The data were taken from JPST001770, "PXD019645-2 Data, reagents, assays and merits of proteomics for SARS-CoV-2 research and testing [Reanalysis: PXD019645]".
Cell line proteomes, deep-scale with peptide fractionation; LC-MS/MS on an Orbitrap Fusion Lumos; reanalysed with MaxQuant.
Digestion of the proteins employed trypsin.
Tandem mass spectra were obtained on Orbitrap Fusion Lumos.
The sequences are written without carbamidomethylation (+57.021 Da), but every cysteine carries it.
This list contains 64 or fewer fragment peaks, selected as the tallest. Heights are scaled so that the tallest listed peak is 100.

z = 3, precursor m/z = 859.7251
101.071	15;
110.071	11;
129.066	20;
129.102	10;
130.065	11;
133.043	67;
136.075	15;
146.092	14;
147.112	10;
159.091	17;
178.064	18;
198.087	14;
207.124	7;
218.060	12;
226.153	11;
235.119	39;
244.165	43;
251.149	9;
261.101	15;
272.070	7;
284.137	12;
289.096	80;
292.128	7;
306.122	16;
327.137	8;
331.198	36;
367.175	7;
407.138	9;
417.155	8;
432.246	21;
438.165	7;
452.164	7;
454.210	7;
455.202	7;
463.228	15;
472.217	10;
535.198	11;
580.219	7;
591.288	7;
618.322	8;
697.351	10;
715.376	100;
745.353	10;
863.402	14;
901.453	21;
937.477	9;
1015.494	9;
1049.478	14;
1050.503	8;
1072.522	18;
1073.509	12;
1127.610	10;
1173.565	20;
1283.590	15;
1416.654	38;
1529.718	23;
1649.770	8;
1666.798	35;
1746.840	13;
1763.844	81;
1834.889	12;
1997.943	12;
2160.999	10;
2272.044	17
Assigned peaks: 147.112 is y1 +K | 244.165 is y2 +P | 331.198 is y3 +S | 432.246 is y4 +T | 618.322 is y5 +W | 715.376 is y6 +P | 901.453 is y7 +W | 1015.494 is y8 +N | 1072.522 is y9 +G | 1173.565 is y10 +T | 1416.654 is y12 +DQ | 1529.718 is y13 +L | 1666.798 is y14 +H | 1763.844 is y15 +P | 1834.889 is y16 +A | 1997.943 is y17 +Y | 2160.999 is y18 +Y | 129.066 is b2 +AG | 289.096 is b3 +C | 417.155 is b4 +Q | 580.219 is b5 +Y | 129.102 is y1-H2O | 226.153 is y2-H2O | 1649.770 is y14-NH3 | 1746.840 is y15-NH3 | 2272.044 is y19-NH3 | 101.071 is a2 | 261.101 is a3 | 207.124 is internal PH-CO | 218.060 is internal GC | 235.119 is internal PH | 251.149 is internal HL | 284.137 is internal WP | 292.128 is internal QY | 455.202 is internal GNWP | 463.228 is internal PHLD | 472.217 is internal PWTS | 591.288 is internal PHLDQ | 110.071 is imm(H) | 133.043 is imm(C(cam)) | 136.075 is imm(Y) | 159.091 is imm(W)
Putative IDs:
1. AGCQYYAPHLDQTGNWPWTSPK: high, 99%
Mods: only the fixed ones
Monoisotopic mass: 2576.1543 Da
Intensity explained: 80%
Bond coverage: 19 of 21
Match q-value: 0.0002
Neutral mass: 2576.153 Da
Order taken from the database: A1-G2, D11-Q12